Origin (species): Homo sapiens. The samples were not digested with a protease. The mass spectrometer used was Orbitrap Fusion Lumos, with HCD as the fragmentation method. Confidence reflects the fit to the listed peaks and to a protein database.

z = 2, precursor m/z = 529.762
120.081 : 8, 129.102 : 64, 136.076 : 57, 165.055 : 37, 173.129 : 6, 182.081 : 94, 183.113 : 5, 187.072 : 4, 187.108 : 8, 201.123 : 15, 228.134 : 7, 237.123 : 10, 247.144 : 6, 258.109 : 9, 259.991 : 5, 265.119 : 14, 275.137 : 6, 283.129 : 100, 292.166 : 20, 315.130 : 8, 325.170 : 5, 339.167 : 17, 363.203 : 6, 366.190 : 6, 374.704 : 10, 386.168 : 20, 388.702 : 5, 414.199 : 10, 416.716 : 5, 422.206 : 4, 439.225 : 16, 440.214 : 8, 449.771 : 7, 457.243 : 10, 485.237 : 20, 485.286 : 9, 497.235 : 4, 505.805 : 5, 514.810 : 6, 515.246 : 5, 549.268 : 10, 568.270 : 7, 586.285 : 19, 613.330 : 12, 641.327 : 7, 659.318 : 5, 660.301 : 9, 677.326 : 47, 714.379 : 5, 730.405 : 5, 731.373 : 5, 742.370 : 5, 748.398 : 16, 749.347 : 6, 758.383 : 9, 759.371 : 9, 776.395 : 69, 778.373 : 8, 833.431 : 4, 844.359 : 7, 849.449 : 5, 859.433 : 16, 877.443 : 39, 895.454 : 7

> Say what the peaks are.
283.129: y2 | 182.081: y1 | 776.395: b7 | 136.076: immonium Y | 677.326: b6 | 877.443: b8 | 386.168: internal AGEQ | 292.166: b2 | 339.167: b6^2 | 859.433: b8-H2O | 748.398: a7 | 439.225: b8^2 | 201.123: internal VT | 265.119: y2-H2O | 414.199: internal GEQV | 549.268: b5 | 759.371: b7-NH3 | 660.301: b6-NH3 | 258.109: internal EQ | 758.383: b7-H2O | 315.130: internal GEQ | 895.454: y8 | 228.134: internal QV | 749.347: y7-H2O | 173.129: internal VT-CO | 363.203: b3 | 275.137: b5^2 | 183.113: internal VT-H2O | 849.449: a8 | 659.318: b6-H2O | 388.702: b7^2 | 187.072: internal GE

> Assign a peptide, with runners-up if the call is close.
YKAGEQVTY [99%]